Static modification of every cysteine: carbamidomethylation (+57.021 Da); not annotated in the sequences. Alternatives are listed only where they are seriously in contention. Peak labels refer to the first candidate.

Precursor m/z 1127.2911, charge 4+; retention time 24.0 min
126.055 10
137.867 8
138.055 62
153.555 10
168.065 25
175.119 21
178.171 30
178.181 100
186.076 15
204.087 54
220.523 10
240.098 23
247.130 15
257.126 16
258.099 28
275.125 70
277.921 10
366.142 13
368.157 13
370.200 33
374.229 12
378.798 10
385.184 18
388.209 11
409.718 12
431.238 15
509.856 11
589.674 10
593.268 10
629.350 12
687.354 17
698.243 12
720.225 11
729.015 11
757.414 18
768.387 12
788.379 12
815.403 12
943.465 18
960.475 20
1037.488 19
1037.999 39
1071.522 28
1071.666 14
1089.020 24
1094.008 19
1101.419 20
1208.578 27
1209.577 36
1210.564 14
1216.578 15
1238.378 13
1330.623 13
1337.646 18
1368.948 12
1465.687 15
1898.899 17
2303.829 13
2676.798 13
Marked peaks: 175.119 [y1 +R]; 431.238 [y3 +QQ]; 687.354 [y5 +QQ]; 815.403 [y6 +Q]; 943.465 [y7 +Q]; 1071.522 [y8 +Q]; 1208.578 [y9 +H]; 1337.646 [y10 +Q[Deamidated]]; 1465.687 [y11 +Q]; 1037.999 [y16 2+]; 275.125 [b2 +HH]; 388.209 [b3 +L]; 629.350 [b5 +LQ]; 757.414 [b6 +Q]; 768.387 [b12 2+]; 960.475 [b15 2+ +QQQ]; 1216.578 [b19 2+]; 370.200 [b3-H2O]; 247.130 [a2]; 385.184 [internal-QQQ]; 1209.577 [y9 13C]
Proposed peptides:
- HHLLQQQQQQ[Deamidated]QHQQQQQQQPQQQQQQ[Deamidated]HQQQQQQQR, outside chance, 15%
- HHLLQQQQQ[Deamidated]QQHQQQQQQQPQQQQQQ[Deamidated]HQQQQQQQR, outside chance, 15%
- HHLLQQQQ[Deamidated]QQQHQQQQQQQPQQQQQQ[Deamidated]HQQQQQQQR, outside chance, 10%
- HHLLQQQQQQQ[Deamidated]HQQQQQQQPQQQQQQ[Deamidated]HQQQQQQQR, outside chance, 10%
- other, uncertain, 50%

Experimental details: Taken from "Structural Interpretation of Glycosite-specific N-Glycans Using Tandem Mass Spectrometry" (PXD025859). Sample conditions: organism: Mus musculus; material: brain; treatment: hexosaminidase. Digestion protease: trypsin. Peptides were fragmented with HCD and the spectra were recorded on Orbitrap Fusion Lumos.